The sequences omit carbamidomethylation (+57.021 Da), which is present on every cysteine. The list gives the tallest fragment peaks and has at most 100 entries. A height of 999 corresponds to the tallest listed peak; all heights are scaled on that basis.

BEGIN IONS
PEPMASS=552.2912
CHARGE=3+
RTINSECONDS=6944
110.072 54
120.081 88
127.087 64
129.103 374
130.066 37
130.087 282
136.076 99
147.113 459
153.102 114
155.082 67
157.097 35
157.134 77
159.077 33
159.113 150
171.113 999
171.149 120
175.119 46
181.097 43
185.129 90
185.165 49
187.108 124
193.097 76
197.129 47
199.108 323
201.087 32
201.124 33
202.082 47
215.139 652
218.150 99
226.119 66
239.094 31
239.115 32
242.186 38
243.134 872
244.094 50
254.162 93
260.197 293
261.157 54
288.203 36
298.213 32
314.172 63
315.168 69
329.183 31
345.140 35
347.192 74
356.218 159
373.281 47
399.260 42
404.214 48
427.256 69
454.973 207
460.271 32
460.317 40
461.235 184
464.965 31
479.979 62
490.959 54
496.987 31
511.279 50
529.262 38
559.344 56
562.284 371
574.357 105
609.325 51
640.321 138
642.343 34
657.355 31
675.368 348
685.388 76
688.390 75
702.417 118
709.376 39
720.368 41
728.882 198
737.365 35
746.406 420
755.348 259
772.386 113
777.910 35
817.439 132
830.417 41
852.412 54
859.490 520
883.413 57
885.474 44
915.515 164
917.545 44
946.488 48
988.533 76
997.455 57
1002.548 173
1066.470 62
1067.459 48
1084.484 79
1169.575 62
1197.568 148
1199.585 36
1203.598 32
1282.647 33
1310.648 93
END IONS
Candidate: TPPRWAEDQNSLLK [confident, 99%]
PTMs: none; Molecular formula: C73H115N21O23; Theoretical neutral mass: 1653.8475 Da
Annotation: y1-18 (129.103) | y1-17 (130.087) | y1 (147.113) | a2 (171.113) | b2-18 (181.097) | b2 (199.108) | y2-18 (242.186) | y2 (260.197) | int NSL (315.168) | y3 (373.281) | y4 (460.317) | int PRWA (511.279) | y5 (574.357) | int PRWAE (640.321) | y6-17 (685.388) | y6 (702.417) | b6 (709.376) | y12-17^2+ (720.368) | y12^2+ (728.882) | int PRWAED (755.348) | y7 (817.439) | y8 (946.488) | y10 (1203.598)
Likely co-fragmented peptide: LELALTGGEAK (2+), giving y2 (218.150) | b2 (243.134) | y3 (347.192) | b3 (356.218) | y4 (404.214) | b4 (427.256) | y5 (461.235) | y6 (562.284) | y7 (675.368) | y8 (746.406) | y9 (859.490) | y10 (988.533)

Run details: The sample comes from Homo sapiens. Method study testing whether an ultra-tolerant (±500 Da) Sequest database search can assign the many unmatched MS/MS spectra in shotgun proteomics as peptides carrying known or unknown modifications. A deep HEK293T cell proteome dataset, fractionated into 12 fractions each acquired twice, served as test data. Experimental condition: strain: HEK293T; material: cells; method: Q Exactive, data-dependent MS/MS. The proteins had been digested by trypsin. Fragmentation | HCD.